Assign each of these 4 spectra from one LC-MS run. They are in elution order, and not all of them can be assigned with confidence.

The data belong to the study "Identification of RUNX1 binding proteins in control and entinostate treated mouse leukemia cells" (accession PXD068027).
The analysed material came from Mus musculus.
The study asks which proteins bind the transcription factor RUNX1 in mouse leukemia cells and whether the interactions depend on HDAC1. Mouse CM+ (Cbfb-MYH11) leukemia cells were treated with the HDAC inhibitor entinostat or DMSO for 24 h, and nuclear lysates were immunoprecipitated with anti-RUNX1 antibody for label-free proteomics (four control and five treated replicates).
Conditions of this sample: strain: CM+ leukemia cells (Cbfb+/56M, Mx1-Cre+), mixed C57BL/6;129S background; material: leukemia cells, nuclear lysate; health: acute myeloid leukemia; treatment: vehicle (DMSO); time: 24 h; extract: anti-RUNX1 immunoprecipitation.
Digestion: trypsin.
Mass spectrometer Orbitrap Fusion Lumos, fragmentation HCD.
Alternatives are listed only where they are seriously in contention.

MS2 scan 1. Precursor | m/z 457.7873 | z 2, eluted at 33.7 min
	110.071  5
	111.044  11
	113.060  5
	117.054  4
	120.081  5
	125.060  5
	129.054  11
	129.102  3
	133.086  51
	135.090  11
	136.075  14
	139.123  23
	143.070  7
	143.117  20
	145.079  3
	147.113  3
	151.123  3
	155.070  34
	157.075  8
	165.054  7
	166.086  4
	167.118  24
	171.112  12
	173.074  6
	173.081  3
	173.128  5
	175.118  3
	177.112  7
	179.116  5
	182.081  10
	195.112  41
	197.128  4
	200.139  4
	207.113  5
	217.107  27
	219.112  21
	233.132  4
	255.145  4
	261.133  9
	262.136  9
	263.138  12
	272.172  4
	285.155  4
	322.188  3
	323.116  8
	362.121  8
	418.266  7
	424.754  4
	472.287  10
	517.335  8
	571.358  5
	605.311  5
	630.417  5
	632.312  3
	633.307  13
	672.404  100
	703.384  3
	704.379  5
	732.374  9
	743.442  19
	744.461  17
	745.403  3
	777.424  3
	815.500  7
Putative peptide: VANIVSAIK
Chance of being right: 90%
Runners-up: none
Monoisotopic mass: 913.5597 Da | Intensity explained: 12% | Order not fixed by the main ion series: S6-I8
Fragment ions:
ion	m/z
y1-H2O+	129.102
a2+	143.117
y1+	147.113
b2+	171.112
b3+	285.155
y4+	418.266
y5+	517.335
y6+	630.417
y7+	744.461
y8+	815.500

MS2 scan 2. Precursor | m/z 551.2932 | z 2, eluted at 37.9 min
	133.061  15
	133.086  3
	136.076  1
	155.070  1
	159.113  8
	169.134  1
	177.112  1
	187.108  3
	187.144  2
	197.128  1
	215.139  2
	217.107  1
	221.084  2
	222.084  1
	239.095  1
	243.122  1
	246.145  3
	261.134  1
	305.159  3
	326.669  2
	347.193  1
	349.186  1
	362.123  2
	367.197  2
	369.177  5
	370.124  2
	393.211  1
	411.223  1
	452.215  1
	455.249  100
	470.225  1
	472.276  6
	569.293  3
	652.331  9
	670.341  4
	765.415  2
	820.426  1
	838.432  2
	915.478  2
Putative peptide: SVPVGDTVTIN
Chance of being right: 75%
Runners-up: none
Fragment ions:
ion	m/z
y1+	133.061
a2+	159.113
b2+	187.108
y2+	246.145
y3+	347.193
b9-H2O+	838.432
y9+	915.478

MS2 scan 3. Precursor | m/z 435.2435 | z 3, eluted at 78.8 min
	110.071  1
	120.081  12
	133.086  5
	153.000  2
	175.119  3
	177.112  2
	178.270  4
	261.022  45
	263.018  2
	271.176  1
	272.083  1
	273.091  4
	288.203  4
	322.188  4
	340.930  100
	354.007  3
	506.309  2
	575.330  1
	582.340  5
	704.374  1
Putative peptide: ALHLASEFFLR
Chance of being right: 98%
Runners-up: none
Monoisotopic mass: 1302.7085 Da | Intensity explained: 17% | Order not fixed by the main ion series: A1-H3, L4-A5, S6-E7
Fragment ions:
ion	m/z
Imm-H	110.071
Imm-F	120.081
y1+	175.119
y2-NH3+	271.176
y2+	288.203
b3+	322.188
b5+	506.309
b6-H2O+	575.330
y4+	582.340
b7-H2O+	704.374

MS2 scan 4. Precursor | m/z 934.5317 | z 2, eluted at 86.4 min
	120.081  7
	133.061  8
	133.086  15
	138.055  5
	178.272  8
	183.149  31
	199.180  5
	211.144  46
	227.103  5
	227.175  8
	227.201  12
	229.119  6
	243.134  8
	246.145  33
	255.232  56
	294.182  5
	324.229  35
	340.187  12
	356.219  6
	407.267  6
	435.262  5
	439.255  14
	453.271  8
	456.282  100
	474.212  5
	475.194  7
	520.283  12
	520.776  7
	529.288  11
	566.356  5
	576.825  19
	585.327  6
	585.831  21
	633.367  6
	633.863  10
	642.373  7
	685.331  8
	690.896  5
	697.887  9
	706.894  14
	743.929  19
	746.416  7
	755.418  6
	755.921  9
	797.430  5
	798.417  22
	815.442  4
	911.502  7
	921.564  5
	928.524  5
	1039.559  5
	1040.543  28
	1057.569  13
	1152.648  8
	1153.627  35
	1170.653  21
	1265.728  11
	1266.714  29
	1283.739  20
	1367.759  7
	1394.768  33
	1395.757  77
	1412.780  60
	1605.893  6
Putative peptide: QPEHPLILELLEPLLN
Chance of being right: 99%
Runners-up: none
Monoisotopic mass: 1867.0455 Da | Intensity explained: 85% | Order not fixed by the main ion series: Q1-I7
Fragment ions:
ion	m/z
y1+	133.061
int PL-CO	183.149
int LI-CO	199.180
int PL	211.144
int PE	227.103
int LI	227.175
y2-NH3+	229.119
int LE	243.134
y2+	246.145
int PLI	324.229
int LEP	340.187
int ILE	356.219
y4-NH3+	439.255
int LLEP	453.271
y4+	456.282
b4-H2O+	474.212
b4-NH3+	475.194
b9-H2O++	520.283
b9-NH3++	520.776
b9++	529.288
int PLILE	566.356
b10-H2O++	576.825
y5+	585.327
b10++	585.831
b11-H2O++	633.367
b11-NH3++	633.863
b11++	642.373
b6-NH3+	685.331
b12-H2O++	697.887
b12++	706.894
b13-H2O++	746.416
b13++	755.418
b13++ 13C	755.921
b7-H2O+	797.430
b7-NH3+	798.417
b7+	815.442
b8-NH3+	911.502
b8+	928.524
b9-H2O+	1039.559
b9-NH3+	1040.543
b9+	1057.569
b10-H2O+	1152.648
b10-NH3+	1153.627
b10+	1170.653
b11-H2O+	1265.728
b11-NH3+	1266.714
b11+	1283.739
b12-H2O+	1394.768
b12-NH3+	1395.757
b12+	1412.780
b14-NH3+	1605.893